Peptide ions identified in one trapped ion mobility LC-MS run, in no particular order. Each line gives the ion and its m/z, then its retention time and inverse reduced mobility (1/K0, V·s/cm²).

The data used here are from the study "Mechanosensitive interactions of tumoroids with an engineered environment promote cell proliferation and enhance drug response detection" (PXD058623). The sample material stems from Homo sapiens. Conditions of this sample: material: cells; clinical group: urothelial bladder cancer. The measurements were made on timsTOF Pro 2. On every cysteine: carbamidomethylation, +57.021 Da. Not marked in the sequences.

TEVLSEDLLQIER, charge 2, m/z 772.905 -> 1/K0 1.012, RT 34.9 min
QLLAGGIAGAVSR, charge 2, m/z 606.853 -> 1/K0 0.907, RT 27.1 min
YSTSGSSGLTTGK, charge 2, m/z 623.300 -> 1/K0 0.893, RT 9.7 min
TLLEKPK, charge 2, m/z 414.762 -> 1/K0 0.765, RT 9.1 min
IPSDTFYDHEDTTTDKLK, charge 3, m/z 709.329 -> 1/K0 0.895, RT 18.2 min
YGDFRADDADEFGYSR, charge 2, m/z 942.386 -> 1/K0 1.081, RT 23.3 min
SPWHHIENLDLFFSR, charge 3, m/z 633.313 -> 1/K0 0.818, RT 35.4 min
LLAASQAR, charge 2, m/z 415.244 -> 1/K0 0.757, RT 9.6 min
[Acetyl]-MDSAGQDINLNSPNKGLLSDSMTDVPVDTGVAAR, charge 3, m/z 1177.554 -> 1/K0 1.176, RT 36.8 min
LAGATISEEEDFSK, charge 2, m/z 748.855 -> 1/K0 0.974, RT 21.4 min
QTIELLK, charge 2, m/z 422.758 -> 1/K0 0.825, RT 22.7 min
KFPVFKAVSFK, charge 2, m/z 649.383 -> 1/K0 0.973, RT 26.2 min
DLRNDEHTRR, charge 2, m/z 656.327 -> 1/K0 0.890, RT 5.2 min
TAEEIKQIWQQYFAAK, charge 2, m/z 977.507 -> 1/K0 1.160, RT 37.6 min
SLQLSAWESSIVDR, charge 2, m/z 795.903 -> 1/K0 1.046, RT 36.0 min
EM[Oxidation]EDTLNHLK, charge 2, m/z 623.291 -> 1/K0 0.907, RT 11.3 min
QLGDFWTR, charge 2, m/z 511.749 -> 1/K0 0.804, RT 30.6 min
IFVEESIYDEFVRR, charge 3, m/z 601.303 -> 1/K0 0.841, RT 36.4 min
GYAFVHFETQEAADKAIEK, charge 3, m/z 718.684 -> 1/K0 0.930, RT 25.6 min
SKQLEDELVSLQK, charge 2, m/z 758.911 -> 1/K0 1.004, RT 24.7 min
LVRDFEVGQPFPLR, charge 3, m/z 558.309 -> 1/K0 0.869, RT 31.9 min
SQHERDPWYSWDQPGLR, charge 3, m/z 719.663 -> 1/K0 0.869, RT 27.4 min
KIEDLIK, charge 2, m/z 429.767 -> 1/K0 0.758, RT 17.1 min
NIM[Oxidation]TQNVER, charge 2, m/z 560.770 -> 1/K0 0.822, RT 8.7 min
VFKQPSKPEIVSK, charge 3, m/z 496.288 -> 1/K0 0.781, RT 11.4 min
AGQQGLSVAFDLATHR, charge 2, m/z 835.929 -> 1/K0 1.113, RT 31.6 min
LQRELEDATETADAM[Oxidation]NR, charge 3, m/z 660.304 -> 1/K0 0.894, RT 15.1 min
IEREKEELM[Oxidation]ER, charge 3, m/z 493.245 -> 1/K0 0.759, RT 7.1 min
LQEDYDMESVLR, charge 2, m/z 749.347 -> 1/K0 0.983, RT 30.0 min
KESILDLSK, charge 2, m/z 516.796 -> 1/K0 0.824, RT 19.0 min
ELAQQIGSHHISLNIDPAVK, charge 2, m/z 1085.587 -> 1/K0 1.232, RT 27.6 min
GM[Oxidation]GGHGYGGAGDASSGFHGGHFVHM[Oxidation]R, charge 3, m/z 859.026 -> 1/K0 1.005, RT 10.9 min
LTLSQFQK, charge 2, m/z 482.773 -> 1/K0 0.799, RT 22.7 min
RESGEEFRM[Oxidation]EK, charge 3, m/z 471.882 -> 1/K0 0.765, RT 6.3 min
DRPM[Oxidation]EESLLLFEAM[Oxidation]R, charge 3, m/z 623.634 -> 1/K0 0.895, RT 32.8 min